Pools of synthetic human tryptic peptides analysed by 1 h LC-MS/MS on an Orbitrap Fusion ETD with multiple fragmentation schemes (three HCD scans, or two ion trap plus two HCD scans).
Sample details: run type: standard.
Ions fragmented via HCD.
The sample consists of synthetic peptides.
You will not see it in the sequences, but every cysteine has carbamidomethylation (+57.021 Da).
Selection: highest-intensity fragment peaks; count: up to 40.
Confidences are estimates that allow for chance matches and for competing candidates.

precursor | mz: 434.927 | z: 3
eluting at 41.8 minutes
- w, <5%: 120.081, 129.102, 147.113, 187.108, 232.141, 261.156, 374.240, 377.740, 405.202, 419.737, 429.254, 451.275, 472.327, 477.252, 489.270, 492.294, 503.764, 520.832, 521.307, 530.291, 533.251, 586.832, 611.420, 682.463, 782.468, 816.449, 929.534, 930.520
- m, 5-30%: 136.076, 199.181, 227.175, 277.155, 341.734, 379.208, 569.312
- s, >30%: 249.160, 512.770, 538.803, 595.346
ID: LLVRNWFINK (confidence 99%)
Elemental formula: C63H99N17O13
Matched intensity: 43%
Observed mass: 1301.759 Da
Order not shown by the fragments: R4-W6
Marked peaks: 147.11 = y1 | 261.16 = y2 | 374.24 = y3 | 521.31 = y4 | 489.27 = y7²⁺ | 538.80 = y8²⁺ | 595.35 = y9²⁺ | 227.18 = b2 | 782.47 = b6 | 929.53 = b7 | 129.10 = y1-H2O | 530.29 = y8-NH3²⁺ | 586.83 = y9-NH3²⁺ | 199.18 = a2 | 429.25 = p-NH3³⁺ | 120.08 = immonium F